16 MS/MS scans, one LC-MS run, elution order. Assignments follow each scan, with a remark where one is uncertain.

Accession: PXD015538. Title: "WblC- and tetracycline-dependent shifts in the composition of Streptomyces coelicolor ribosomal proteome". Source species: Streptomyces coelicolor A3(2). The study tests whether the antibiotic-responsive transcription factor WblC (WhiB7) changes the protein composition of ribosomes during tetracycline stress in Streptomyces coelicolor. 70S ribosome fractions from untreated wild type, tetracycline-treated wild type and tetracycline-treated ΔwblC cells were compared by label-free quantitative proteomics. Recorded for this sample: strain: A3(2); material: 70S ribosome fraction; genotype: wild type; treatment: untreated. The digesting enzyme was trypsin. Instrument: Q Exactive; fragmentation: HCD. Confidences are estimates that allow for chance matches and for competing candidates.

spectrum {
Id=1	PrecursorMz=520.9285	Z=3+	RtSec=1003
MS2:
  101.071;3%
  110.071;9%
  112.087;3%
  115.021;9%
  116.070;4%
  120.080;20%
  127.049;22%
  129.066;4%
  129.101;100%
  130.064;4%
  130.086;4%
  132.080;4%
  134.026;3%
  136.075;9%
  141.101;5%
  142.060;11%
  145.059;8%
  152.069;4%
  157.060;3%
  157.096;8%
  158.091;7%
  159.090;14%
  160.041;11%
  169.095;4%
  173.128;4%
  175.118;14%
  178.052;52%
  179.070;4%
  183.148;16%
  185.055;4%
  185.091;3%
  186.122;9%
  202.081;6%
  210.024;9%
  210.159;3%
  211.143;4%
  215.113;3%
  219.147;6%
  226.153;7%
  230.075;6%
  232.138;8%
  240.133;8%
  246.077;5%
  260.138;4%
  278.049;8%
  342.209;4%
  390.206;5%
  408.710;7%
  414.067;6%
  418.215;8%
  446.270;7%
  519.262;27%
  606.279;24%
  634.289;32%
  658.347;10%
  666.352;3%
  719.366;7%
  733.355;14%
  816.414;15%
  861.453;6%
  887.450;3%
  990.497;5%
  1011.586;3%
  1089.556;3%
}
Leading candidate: [Carbamidomethyl]-DGGGKVEKVDTWGR
Probability correct: 55%
Runners-up: DGGGK[Carbamidomethyl]VEKVDTWGR, probability 10%
These differ only in where the modification sits.
Peaks accounted for for the leading candidate: 112.087 Imm-R-NH3; 145.059 a1; 158.091 y1-NH3; 159.090 Imm-W; 175.118 y1; 202.081 a2; 215.113 y2-NH3; 230.075 b2; 232.138 y2; 260.138 y4++; 342.209 int(GGKV); 418.215 y3; 519.262 y4; 634.289 y5; 666.352 y12++; 733.355 y6; 861.453 y7; 990.497 y8; 1089.556 y9

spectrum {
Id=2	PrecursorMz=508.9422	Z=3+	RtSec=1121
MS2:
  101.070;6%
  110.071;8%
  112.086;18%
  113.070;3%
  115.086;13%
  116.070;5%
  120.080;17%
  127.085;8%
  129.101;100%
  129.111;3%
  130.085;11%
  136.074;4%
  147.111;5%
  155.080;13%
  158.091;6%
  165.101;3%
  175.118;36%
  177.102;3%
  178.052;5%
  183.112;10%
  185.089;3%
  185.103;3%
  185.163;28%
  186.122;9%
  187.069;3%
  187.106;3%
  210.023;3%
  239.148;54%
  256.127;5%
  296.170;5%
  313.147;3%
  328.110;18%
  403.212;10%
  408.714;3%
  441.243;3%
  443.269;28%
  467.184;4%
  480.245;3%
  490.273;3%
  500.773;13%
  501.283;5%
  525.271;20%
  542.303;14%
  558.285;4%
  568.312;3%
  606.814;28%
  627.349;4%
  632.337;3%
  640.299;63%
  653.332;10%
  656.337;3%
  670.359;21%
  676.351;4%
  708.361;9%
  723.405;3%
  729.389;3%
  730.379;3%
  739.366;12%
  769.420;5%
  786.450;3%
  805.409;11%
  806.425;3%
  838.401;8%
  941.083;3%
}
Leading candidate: [Carbamidomethyl]-VRPDDVVQVRER
Probability correct: 65%
Runners-up: n/a
Peaks accounted for: 101.070 Imm-Q; 112.086 Imm-R-NH3; 129.101 a1; 129.111 Imm-R; 158.091 y1-NH3; 175.118 y1; 296.170 b2-NH3; 328.110 int(PDD); 443.269 y7++; 500.773 y8++; 525.271 b4; 542.303 y4-NH3; 558.285 y9++; 606.814 y10++; 640.299 b5; 670.359 y5-NH3; 676.351 y11-NH3++; 739.366 b6; 769.420 y6-NH3; 786.450 y6

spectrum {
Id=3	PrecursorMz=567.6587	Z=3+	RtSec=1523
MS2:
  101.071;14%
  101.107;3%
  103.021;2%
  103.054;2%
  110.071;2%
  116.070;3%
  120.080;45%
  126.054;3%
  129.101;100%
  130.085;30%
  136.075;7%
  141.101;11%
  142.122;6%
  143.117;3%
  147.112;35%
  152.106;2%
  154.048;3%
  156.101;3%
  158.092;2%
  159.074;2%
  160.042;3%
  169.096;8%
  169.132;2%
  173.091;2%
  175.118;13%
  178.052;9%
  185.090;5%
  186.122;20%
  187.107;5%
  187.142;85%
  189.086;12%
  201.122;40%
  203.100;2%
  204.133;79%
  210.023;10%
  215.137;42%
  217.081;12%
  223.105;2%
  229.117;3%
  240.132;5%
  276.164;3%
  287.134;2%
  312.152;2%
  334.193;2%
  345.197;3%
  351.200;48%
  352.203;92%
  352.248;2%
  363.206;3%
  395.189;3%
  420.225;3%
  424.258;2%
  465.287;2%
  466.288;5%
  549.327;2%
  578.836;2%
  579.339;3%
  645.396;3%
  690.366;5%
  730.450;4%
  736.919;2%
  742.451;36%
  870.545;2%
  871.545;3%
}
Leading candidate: DLTTITGQKPAVTKAR via the M+1 peak
Probability correct: 60%
Runners-up: n/a
Peaks accounted for: 101.071 Imm-Q; 101.107 Imm-K; 158.092 y1-NH3; 175.118 y1; 201.122 a2; 229.117 b2; 312.152 b3-H2O; 578.836 y11++; 579.339 y11++ isotope; 645.396 y6; 742.451 y7; 870.545 y8; 871.545 y8 isotope

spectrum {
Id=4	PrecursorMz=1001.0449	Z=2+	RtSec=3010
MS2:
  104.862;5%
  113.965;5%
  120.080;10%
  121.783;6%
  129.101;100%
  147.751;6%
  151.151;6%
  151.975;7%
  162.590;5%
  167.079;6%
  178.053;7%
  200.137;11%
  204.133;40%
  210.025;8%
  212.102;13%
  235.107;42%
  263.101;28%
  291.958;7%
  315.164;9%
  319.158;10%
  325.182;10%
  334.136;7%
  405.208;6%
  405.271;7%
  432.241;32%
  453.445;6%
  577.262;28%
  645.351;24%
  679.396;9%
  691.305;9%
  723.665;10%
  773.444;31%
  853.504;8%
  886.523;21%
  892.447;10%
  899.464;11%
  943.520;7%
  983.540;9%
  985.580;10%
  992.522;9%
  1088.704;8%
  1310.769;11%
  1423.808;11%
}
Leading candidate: DFAKDNPNLVIKGGVLDGK via the M+1 peak
Probability correct: 85%
Runners-up: DFAKDNPN[Deamidated]LVIKGGVLDGK, probability 15%
The extra dalton could be deamidation or an isotope peak.
Chemical formula: C89H146N24O28
Share of listed intensity explained: 70%
Peaks accounted for for the leading candidate: 120.080 Imm-F; 129.101 y1-H2O; 200.137 int(AK); 204.133 y2; 212.102 int(NP); 235.107 a2; 263.101 b2; 315.164 int(AKD); 319.158 y3; 325.182 int(PNL); 334.136 b3; 432.241 y4; 577.262 b5; 645.351 y7; 691.305 b6; 773.444 y8; 886.523 y9; 1423.808 y14

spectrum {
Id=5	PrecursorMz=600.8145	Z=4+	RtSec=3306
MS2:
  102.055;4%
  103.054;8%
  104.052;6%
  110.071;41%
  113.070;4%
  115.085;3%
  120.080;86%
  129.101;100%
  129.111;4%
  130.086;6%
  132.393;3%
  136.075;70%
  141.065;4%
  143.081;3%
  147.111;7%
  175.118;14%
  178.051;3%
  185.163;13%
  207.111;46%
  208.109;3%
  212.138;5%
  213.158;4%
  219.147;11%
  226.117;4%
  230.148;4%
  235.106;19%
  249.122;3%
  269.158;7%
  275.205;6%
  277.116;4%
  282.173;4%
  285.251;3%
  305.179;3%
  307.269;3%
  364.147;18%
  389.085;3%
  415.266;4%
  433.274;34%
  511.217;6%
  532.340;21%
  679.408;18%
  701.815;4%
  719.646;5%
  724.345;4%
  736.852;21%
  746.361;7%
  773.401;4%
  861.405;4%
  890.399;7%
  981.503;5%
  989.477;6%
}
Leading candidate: AYEFVKETVAHGGTVMFVGTKK via the M+1 peak
Probability correct: 90%
Runners-up: n/a
Chemical formula: C110H171N27O31S
Share of listed intensity explained: 78%
Peaks accounted for: 102.055 Imm-E; 104.052 Imm-M; 110.071 Imm-H; 120.080 Imm-F; 129.101 y1-H2O; 130.086 y1-NH3; 136.075 Imm-Y; 147.111 y1; 207.111 a2; 212.138 int(TK-H2O); 230.148 int(TK); 235.106 b2; 249.122 int(EF-CO); 275.205 y2; 277.116 int(EF); 364.147 b3; 415.266 y4-H2O; 433.274 y4; 511.217 b4; 532.340 y5; 679.408 y6; 736.852 b14-H2O++

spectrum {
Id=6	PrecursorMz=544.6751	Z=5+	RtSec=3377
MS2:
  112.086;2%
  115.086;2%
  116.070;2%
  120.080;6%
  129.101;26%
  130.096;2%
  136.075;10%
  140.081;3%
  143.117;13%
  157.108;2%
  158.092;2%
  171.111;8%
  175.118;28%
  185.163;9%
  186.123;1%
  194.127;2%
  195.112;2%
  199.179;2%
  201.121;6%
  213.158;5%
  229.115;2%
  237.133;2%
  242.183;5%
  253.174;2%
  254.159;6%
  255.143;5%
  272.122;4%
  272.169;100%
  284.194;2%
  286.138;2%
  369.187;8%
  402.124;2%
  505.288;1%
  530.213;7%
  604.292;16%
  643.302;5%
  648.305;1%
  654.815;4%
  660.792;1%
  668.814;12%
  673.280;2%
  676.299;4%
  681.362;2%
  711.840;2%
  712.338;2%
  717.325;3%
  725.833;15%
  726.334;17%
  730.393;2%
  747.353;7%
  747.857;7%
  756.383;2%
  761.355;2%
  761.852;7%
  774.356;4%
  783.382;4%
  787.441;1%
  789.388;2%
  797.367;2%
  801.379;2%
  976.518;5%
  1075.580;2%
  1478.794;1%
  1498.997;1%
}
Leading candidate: RPDGSYIRFDENAAVILKNDGDPR via the M+1 peak
Probability correct: 98%
Runners-up: n/a
Chemical formula: C117H184N36O39
Share of listed intensity explained: 72%
Peaks accounted for: 112.086 Imm-R-NH3; 120.080 Imm-F; 136.075 Imm-Y; 143.117 int(AV-CO); 157.108 y1-H2O; 158.092 y1-NH3; 171.111 int(AV); 175.118 y1; 185.163 int(VI-CO); 213.158 int(VI); 237.133 b2-NH3; 242.183 int(LK); 254.159 b2; 255.143 y2-NH3; 272.169 y2; 284.194 int(AVI); 369.187 b3; 402.124 int(NDGD); 604.292 b10++; 648.305 a6; 668.814 b11++; 673.280 y6; 676.299 b6; 717.325 b12-NH3++; 725.833 b12++; 726.334 b12++ isotope; 756.383 y14++; 761.355 b13++; 761.852 b13++ isotope; 789.388 b7; 801.379 y7

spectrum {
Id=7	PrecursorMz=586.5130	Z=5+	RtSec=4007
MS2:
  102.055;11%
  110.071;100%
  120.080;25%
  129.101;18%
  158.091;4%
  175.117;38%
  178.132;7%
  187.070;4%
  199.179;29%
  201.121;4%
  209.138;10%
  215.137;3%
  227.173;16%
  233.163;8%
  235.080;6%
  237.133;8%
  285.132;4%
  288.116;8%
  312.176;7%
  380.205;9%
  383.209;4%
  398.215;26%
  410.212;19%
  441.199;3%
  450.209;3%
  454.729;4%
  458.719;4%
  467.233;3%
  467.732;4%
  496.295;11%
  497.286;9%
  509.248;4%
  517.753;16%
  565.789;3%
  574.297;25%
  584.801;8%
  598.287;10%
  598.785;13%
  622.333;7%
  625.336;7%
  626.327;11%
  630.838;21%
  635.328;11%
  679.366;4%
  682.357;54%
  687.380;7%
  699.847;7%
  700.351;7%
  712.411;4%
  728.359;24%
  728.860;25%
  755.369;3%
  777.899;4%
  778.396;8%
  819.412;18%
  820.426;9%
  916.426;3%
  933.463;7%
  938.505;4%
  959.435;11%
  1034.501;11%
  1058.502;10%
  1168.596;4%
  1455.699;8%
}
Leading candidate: LFHVGRLDTETEGVILLTNHGELAHR via the M+1 peak
Probability correct: 99%
Runners-up: n/a
Chemical formula: C129H207N39O39
Share of listed intensity explained: 86%
Peaks accounted for: 102.055 Imm-E; 110.071 Imm-H; 120.080 Imm-F; 158.091 y1-NH3; 175.117 y1; 187.070 int(EG); 199.179 int(IL-CO); 209.138 int(HV-CO); 215.137 int(LT); 227.173 int(IL); 233.163 a2; 237.133 int(HV); 285.132 int(FH); 288.116 int(TEG); 312.176 y2; 380.205 b3-H2O; 383.209 y3; 398.215 b3; 410.212 y7++; 458.719 y8-NH3++; 467.233 y8++; 467.732 y8++ isotope; 496.295 y4; 497.286 b4; 509.248 y9-NH3++; 517.753 y9++; 565.789 y10-NH3++; 574.297 y10++; 584.801 b10++; 622.333 y11-NH3++; 625.336 y5; 626.327 b11-H2O++; 630.838 y11++; 635.328 b11++; 682.357 y6; 687.380 y12++; 699.847 b12++; 700.351 b12++ isotope; 728.359 b13++; 728.860 b13++ isotope; 777.899 b14++; 778.396 b14++ isotope; 819.412 y7; 916.426 y8-NH3; 933.463 y8; 938.505 b8; 1034.501 y9; 1168.596 b10; 1455.699 b13

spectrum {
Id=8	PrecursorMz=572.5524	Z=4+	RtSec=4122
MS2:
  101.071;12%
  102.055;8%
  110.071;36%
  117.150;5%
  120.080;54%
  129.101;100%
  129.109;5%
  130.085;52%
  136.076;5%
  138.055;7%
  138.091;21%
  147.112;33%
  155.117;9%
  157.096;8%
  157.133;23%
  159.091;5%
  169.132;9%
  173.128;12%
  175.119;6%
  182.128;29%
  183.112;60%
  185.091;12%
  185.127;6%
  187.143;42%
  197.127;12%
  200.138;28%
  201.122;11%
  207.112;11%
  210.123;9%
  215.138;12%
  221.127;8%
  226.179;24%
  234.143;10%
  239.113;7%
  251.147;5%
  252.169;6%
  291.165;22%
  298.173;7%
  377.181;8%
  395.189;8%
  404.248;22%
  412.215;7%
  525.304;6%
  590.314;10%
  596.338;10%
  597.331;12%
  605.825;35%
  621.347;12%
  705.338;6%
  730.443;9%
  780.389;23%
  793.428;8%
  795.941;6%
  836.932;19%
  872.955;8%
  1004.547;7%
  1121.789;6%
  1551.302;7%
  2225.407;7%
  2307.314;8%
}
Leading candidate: QVTTLALSFDHRLVDGELGSK via the M+1 peak
Probability correct: 90%
Runners-up: n/a
Chemical formula: C100H164N28O33
Share of listed intensity explained: 70%
Peaks accounted for: 101.071 a1; 102.055 Imm-E; 110.071 Imm-H; 120.080 Imm-F; 129.101 y1-H2O; 130.085 y1-NH3; 147.112 y1; 157.133 int(LA-CO); 173.128 int(VT-CO); 183.112 int(VT-H2O); 185.127 int(LA); 187.143 int(TL-CO); 197.127 int(TL-H2O); 200.138 a2; 201.122 int(VT); 210.123 b2-H2O; 215.138 int(TL); 234.143 y2; 291.165 y3; 404.248 y4; 412.215 b4-H2O; 525.304 b5-H2O; 590.314 y6; 596.338 b6-H2O; 605.825 y11++; 705.338 y7; 780.389 y14++; 836.932 y15++

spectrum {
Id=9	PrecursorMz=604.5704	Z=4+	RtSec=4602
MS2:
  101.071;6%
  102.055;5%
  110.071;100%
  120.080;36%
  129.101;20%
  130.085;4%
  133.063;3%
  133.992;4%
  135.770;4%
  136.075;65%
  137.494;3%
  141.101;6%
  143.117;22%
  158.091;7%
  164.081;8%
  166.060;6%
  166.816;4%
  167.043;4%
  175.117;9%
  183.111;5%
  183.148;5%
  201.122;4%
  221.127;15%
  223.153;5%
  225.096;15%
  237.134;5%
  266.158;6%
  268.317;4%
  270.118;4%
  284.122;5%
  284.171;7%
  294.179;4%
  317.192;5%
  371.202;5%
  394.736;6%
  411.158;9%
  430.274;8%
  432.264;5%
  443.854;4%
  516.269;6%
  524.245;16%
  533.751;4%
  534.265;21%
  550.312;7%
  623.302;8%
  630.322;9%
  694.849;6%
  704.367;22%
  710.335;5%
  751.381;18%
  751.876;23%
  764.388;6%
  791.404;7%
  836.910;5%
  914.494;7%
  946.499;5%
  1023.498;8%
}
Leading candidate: N[Deamidated]GTHIVSVVDVHLEPLGLYSHK
Probability correct: 85%
Runners-up: n/a
Chemical formula: C109H171N29O33
Precursor mass error: -2.9 ppm
Share of listed intensity explained: 63%
Peaks accounted for: 102.055 Imm-E; 110.071 Imm-H; 129.101 y1-H2O; 130.085 y1-NH3; 136.075 Imm-Y; 225.096 int(SH); 237.134 int(VH); 266.158 y2-H2O; 284.171 y2; 371.202 y3; 411.158 b4; 524.245 b5; 534.265 y4; 623.302 b6; 630.322 b12++; 704.367 y6; 710.335 b7; 751.381 b14++; 751.876 b14++ isotope; 791.404 b8-H2O; 914.494 y8; 946.499 y17++; 1023.498 b10

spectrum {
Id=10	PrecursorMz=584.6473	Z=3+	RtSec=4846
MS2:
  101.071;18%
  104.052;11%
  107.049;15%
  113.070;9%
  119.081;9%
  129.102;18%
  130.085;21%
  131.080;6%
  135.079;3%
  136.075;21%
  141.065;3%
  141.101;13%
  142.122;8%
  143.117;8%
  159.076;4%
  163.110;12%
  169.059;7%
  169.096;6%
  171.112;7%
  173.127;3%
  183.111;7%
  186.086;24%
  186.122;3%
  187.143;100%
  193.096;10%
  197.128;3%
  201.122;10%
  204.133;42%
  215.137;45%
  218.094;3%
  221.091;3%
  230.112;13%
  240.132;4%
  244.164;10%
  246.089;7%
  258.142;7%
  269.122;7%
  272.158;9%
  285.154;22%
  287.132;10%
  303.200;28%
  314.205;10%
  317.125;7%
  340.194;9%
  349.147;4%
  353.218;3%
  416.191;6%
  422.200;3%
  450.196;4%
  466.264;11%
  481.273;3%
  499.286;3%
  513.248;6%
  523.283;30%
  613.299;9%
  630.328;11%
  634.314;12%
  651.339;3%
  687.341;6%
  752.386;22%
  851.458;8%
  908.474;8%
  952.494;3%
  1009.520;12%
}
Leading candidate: none found

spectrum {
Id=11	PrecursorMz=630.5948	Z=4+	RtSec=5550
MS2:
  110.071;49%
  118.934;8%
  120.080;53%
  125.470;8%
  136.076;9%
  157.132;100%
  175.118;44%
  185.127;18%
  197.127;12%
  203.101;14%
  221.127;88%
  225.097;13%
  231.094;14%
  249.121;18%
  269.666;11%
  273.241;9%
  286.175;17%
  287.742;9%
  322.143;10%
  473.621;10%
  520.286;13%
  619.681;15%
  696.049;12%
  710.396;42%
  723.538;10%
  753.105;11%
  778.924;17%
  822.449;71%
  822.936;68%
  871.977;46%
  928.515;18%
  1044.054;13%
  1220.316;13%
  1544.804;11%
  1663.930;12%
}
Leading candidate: ALTFTELVSHYELARTEGIVLR via the M+1 peak
Probability correct: 90%
Runners-up: n/a
Chemical formula: C114H184N30O34
Share of listed intensity explained: 73%
Peaks accounted for: 110.071 Imm-H; 120.080 Imm-F; 136.076 Imm-Y; 157.132 a2; 175.118 y1; 185.127 b2; 203.101 int(TE-CO); 221.127 int(TF-CO); 225.097 int(SH); 231.094 int(TE); 249.121 int(TF); 286.175 b3; 696.049 y18+++; 710.396 y12++; 778.924 y13++; 822.449 y14++; 871.977 y15++; 928.515 y16++

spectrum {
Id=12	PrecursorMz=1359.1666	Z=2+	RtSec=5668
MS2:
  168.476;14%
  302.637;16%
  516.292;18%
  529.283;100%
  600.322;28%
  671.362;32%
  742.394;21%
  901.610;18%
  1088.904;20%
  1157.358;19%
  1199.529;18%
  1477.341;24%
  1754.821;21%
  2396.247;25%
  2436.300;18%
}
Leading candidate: LGTYANATQADAQDAIDAALAAAPAWR via the M+1 peak
Probability correct: 60%
Runners-up: n/a
Peaks accounted for: 529.283 y4; 600.322 y5; 671.362 y6; 742.394 y7

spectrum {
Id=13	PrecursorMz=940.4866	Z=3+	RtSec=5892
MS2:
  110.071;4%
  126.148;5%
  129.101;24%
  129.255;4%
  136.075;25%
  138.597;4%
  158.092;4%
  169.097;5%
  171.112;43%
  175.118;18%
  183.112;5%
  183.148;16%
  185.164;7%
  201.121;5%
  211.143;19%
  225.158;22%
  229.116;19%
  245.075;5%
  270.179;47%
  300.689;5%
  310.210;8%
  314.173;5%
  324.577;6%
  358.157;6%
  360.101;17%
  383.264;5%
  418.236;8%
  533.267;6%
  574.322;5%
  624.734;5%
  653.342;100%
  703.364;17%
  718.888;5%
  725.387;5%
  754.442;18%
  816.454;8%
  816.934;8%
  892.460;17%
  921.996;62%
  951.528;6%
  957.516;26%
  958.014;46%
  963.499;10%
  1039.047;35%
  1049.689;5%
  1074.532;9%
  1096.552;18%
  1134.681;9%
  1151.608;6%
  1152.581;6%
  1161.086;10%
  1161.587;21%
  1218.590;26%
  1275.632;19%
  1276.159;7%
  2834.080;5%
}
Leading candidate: IGVLDEDYAPLVIDWRAPAAAPFYR via the M+1 peak
Probability correct: 99%
Runners-up: n/a
Chemical formula: C133H196N32O36
Share of listed intensity explained: 72%
Peaks accounted for: 136.075 Imm-Y; 158.092 y1-NH3; 169.097 int(AP); 171.112 b2; 175.118 y1; 183.148 int(PL-CO); 201.121 int(LD-CO); 211.143 int(PL); 229.116 int(LD); 245.075 int(DE); 270.179 b3; 310.210 int(PLV); 358.157 int(LDE); 360.101 int(DED); 383.264 b4; 653.342 y5; 816.934 y14++; 892.460 y8; 921.996 y16++; 957.516 y17++; 958.014 y17++ isotope; 963.499 y9; 1039.047 y18++; 1096.552 y19++; 1161.086 y20++; 1161.587 y20++ isotope; 1218.590 y21++

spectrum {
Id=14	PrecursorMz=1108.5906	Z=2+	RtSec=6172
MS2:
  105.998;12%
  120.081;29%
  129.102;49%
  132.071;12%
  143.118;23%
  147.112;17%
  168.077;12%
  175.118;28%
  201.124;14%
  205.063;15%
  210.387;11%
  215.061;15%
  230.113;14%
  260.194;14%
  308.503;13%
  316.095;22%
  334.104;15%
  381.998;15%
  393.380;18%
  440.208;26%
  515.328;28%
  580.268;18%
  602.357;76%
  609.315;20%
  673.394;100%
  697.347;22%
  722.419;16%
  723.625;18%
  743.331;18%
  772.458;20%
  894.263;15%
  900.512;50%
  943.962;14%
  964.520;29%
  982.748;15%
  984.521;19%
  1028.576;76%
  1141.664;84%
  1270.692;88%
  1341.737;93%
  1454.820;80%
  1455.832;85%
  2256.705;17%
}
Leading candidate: GTGLEGM[Oxidation]VLAELQQVASGLGIR via the M+1 peak
Probability correct: 99%
Runners-up: n/a
Chemical formula: C94H163N27O32S
Share of listed intensity explained: 67%
Peaks accounted for: 175.118 y1; 205.063 int(GM[Oxidation]); 316.095 int(EGM[Oxidation]-H2O); 334.104 int(EGM[Oxidation]); 440.208 b5-H2O; 515.328 y5; 602.357 y6; 673.394 y7; 697.347 b8-CH4SO; 743.331 b8-H2O; 772.458 y8; 900.512 y9; 1028.576 y10; 1141.664 y11; 1270.692 y12; 1341.737 y13; 1454.820 y14; 1455.832 y14 isotope

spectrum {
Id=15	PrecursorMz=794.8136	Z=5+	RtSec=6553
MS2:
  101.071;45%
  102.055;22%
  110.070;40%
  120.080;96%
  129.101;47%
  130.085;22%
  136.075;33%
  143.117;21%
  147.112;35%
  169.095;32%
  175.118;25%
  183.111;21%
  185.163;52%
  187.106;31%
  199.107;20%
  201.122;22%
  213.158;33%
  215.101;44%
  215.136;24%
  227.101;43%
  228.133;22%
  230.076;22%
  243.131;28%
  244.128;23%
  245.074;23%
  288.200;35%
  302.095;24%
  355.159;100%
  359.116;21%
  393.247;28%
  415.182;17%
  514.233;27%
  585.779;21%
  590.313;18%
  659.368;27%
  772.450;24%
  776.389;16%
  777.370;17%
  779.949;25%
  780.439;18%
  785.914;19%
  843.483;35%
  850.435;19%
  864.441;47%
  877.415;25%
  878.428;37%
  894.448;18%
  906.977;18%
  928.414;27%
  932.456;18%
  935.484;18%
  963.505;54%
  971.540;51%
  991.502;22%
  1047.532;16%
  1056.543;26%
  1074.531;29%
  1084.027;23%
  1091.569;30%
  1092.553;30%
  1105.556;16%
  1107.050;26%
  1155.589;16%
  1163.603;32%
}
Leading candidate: VDEGIEGLVHISELAERHVEIPEQVVQVNDEIFVK via the M+1 peak
Probability correct: 55%
Runners-up: n/a
Peaks accounted for: 101.071 Imm-Q; 102.055 Imm-E; 110.070 Imm-H; 120.080 Imm-F; 129.101 y1-H2O; 130.085 y1-NH3; 147.112 y1; 187.106 a2; 215.101 b2; 302.095 int(DEG); 355.159 int(PEQ); 359.116 int(NDE); 393.247 y3; 415.182 int(DEGI); 864.441 y7; 894.448 b9-H2O; 963.505 y8; 1074.531 y9-NH3; 1091.569 y9; 1107.050 b20++; 1163.603 b21++

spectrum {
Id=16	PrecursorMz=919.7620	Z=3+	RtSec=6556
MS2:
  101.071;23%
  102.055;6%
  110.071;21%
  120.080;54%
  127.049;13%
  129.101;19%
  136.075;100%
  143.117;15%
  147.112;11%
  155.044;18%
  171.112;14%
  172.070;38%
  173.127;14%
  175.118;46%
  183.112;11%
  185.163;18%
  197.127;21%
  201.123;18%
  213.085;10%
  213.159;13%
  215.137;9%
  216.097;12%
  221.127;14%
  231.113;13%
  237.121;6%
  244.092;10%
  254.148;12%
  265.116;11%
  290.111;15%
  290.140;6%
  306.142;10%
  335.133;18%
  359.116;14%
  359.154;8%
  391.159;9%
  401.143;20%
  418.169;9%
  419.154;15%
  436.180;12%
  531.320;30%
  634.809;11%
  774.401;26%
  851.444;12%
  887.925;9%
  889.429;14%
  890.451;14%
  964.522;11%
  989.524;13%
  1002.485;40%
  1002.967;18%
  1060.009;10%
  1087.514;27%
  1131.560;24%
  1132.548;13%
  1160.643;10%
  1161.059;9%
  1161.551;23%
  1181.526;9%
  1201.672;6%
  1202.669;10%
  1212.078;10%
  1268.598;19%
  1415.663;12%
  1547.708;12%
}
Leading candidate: GNYTFGLTEQ[Deamidated]VMFHEIDQDKIDR
Probability correct: 70%
Runners-up: n/a
Peaks accounted for: 101.071 Imm-Q; 102.055 Imm-E; 110.071 Imm-H; 120.080 Imm-F; 136.075 Imm-Y; 143.117 int(GL-CO); 155.044 b2-NH3; 171.112 int(GL); 172.070 b2; 175.118 y1; 197.127 int(LT-H2O); 215.137 int(LT); 216.097 int(DQ-CO); 231.113 int(VM); 237.121 int(YT-CO); 244.092 int(DQ); 265.116 int(YT); 290.140 y2; 306.142 int(TFG); 335.133 b3; 359.116 int(DQD); 418.169 b4-H2O; 419.154 b4-NH3; 436.180 b4; 531.320 y4; 634.809 y10++; 774.401 y6; 887.925 y14++; 889.429 y7; 1002.967 y16++; 1131.560 y9; 1161.551 y19++; 1212.078 y20++; 1268.598 y10; 1415.663 y11